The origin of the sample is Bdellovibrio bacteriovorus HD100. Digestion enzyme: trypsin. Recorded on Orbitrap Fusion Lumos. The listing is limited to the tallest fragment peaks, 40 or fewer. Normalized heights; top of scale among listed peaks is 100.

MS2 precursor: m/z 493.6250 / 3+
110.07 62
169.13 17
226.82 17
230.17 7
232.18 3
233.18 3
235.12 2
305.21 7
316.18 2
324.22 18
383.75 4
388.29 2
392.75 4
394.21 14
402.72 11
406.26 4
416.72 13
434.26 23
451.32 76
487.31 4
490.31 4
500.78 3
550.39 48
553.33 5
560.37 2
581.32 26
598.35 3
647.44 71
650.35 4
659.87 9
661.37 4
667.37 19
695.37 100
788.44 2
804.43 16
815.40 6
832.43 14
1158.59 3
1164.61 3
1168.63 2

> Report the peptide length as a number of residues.
Length: 7 residues.

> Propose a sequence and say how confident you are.
[TMTpro]-EFNHPVK[TMTpro]
Posterior probability: 99%

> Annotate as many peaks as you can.
110.07 imm H | 235.12 internal HP | 305.21 whole tag | 324.22 y3(2+) | 392.75 y4(2+) | 406.26 a1 | 416.72 b4(2+) | 434.26 b1 | 451.32 y1 | 550.39 y2 | 553.33 a2 | 581.32 b2 | 647.44 y3 | 667.37 a3 | 695.37 b3 | 804.43 a4 | 815.40 b4-17 | 832.43 b4